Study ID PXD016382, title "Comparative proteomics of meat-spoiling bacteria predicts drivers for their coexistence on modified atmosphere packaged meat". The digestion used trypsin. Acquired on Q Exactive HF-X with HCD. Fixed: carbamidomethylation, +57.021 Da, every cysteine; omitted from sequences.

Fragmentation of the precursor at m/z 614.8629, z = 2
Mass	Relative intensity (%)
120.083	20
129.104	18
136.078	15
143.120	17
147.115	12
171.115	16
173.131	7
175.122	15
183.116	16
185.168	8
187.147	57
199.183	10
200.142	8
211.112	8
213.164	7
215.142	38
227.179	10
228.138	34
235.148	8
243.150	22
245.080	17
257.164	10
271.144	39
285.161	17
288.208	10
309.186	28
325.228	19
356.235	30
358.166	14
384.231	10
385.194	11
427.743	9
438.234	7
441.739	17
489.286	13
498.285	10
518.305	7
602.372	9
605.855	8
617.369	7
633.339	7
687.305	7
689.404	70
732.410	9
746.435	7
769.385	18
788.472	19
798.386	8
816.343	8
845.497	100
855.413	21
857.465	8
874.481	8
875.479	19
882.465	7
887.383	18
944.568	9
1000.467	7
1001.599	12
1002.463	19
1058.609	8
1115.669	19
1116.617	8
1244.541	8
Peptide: IGGGVGVSLSNLR, probability 99%
Molecular formula: C52H93N17O17 | Precursor mass error: +14.4 ppm | Matched intensity: 43% | Cleavages seen: 10 of 12 | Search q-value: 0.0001 | Neutral mass: 1227.711 Da | Order not shown by the fragments: I1-G2, S10-N11
Fragment annotation: y1 +R (175.122), y2 +L (288.208), y4 +SN (489.286), y5 +L (602.372), y6 +S (689.404), y7 +V (788.472), y8 +G (845.497), y9 +V (944.568), y10 +G (1001.599), y11 +G (1058.609), b2 +IG (171.115), b3 +G (228.138), b4 +G (285.161), b5 +V (384.231), a2 (143.120), a3 (200.142), a4 (257.164), a5 (356.235), p-H2O²⁺ (605.855), internal-GGGV (271.144)